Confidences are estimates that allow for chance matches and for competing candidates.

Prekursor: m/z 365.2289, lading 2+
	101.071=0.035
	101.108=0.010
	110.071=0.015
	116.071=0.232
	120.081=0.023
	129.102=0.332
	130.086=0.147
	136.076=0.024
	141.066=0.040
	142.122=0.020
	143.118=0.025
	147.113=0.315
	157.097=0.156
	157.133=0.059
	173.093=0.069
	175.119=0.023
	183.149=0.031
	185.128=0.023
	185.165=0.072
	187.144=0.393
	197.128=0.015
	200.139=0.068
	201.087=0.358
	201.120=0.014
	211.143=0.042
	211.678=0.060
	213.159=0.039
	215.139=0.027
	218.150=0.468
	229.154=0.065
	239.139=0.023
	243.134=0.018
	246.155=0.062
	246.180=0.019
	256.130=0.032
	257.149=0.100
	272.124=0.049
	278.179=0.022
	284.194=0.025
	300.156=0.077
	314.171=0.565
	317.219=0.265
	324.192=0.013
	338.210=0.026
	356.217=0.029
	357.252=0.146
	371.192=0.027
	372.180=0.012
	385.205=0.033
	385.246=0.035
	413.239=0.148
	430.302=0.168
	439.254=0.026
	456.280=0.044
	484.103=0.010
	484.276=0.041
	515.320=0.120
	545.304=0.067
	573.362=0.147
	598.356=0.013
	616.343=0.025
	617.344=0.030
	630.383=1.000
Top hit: VGE(me)LVAK (prob. 0.90)
Chemical formula: C33H60N8O10
Intensity explained: 71%
Bond coverage: 6 of 6
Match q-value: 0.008
Source protein: Large ribosomal subunit protein uL18 (rplR, P46899)
Position in protein: 77-83
Protein's organism: Bacillus subtilis
Interpreted peaks: y1 (147.113), y2 (218.150), y3 (317.219), y4 (430.302), y5 (573.362), y6 (630.383), b2 (157.097), b3 (300.156), b4 (413.239), y1-NH3 (130.086), y2-H2O (200.139), y5-H2O++ (278.179), a2 (129.102), a4 (385.246), internal GE(me)-CO (173.093), internal LV-CO (185.165), internal GE(me) (201.087), internal LV (213.159), internal E(me)L-CO (229.154), internal E(me)L-H2O (239.139), internal E(me)L (257.149), internal GE(me)L (314.171), internal E(me)LV-H2O (338.210), internal E(me)LV (356.217), immonium K (101.108)

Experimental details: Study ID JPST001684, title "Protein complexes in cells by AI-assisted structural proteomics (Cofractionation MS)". The analysed material came from Bacillus subtilis subsp. subtilis str. 168. Sample details: strain: 168. Peptides were produced with trypsin as the protease. Acquisition instrument: Q Exactive.